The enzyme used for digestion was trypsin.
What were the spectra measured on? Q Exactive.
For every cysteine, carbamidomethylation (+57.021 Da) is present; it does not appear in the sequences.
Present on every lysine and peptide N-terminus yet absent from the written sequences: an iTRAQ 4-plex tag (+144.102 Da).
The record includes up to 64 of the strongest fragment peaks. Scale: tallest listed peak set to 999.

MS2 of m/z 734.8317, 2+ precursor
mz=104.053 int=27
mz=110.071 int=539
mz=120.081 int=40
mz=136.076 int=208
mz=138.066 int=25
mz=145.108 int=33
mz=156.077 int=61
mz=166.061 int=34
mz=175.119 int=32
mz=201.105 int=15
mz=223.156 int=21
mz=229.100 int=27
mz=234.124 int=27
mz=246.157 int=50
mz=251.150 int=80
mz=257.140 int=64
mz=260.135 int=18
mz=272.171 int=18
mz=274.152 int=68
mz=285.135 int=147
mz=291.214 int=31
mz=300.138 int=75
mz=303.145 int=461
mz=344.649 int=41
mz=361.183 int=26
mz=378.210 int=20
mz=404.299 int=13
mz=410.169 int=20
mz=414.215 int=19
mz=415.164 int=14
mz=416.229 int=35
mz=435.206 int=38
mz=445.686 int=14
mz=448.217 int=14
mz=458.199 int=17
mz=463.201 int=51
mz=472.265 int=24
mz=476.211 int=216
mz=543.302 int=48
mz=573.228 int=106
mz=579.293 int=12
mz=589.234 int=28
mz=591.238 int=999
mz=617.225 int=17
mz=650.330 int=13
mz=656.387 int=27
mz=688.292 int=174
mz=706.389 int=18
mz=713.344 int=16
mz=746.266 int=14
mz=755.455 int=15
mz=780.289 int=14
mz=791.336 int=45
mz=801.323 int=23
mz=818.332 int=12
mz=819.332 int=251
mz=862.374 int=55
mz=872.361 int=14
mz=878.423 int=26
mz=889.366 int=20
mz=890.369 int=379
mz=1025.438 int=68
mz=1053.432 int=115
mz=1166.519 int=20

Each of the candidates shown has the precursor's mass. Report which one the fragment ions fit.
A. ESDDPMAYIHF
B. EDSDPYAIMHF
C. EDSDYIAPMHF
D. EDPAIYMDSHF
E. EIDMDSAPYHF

Option A, ESDDPMAYIHF.

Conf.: confident, 99%
Peak identities: Imm-M at 104.05 | Imm-H at 110.07 | Imm-F at 120.08 | Imm-Y at 136.08 | whole tag at 145.11 | int. PM-CO at 201.11 | int. IH-CO at 223.16 | int. PM at 229.10 | a1 at 246.16 | int. IH at 251.15 | b1 at 274.15 | y2-H2O at 285.14 | int. PMA at 300.14 | y2 at 303.15 | b2 at 361.18 | int. YIH at 414.22 | int. DPMA at 415.16 | y3 at 416.23 | a3 at 448.22 | b3-H2O at 458.20 | int. PMAY at 463.20 | b3 at 476.21 | b4-H2O at 573.23 | y4 at 579.29 | b4 at 591.24 | y5 at 650.33 | b5 at 688.29 | int. PMAYIH at 713.34 | a6 at 791.34 | b6-H2O at 801.32 | b6 at 819.33 | a7 at 862.37 | b7-H2O at 872.36 | y7 at 878.42 | b7 at 890.37 | a8 at 1025.44 | b8 at 1053.43 | b9 at 1166.52